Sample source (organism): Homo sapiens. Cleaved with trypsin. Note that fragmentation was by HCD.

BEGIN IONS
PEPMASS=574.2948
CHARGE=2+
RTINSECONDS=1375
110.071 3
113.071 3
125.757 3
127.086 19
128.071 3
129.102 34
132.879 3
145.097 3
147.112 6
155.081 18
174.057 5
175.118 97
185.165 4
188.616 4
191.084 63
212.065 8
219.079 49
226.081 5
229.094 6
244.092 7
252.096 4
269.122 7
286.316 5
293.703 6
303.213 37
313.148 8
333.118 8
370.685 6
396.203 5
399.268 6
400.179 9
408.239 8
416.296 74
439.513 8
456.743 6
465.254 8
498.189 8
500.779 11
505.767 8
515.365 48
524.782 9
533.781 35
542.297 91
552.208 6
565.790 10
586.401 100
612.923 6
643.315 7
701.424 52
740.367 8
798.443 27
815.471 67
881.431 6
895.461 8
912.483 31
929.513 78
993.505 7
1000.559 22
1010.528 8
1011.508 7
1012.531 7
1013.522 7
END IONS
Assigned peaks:
mz,ion
175.118,y(1) +R
303.213,y(2) +K
416.296,y(3) +L
515.365,y(4) +V
586.401,y(5) +A
293.703,y(5)(2+)
701.424,y(6) +D
815.471,y(7) +N
408.239,y(7)(2+)
929.513,y(8) +N
500.779,y(9)(2+) +A
219.079,b(2) +M(ox)A
333.118,b(3) +N
399.268,y(3)-NH3
798.443,y(7)-NH3
912.483,y(8)-NH3
456.743,y(8)-NH3(2+)
155.081,b(2)-CH4SO
269.122,b(3)-CH4SO
498.189,b(5)-CH4SO
191.084,a(2)
542.297,prec-CH4SO(2+)
229.094,internal NN
400.179,internal NDAV
Rank 1: M(ox)ANNDAVLKR (confidence 0.99)
PTMs: oxidation on M1
Formula: C46H82N16O16S
Calculated monoisotopic mass: 1146.5815 Da
Share of listed intensity explained: 74%
Bonds covered: 9 of 9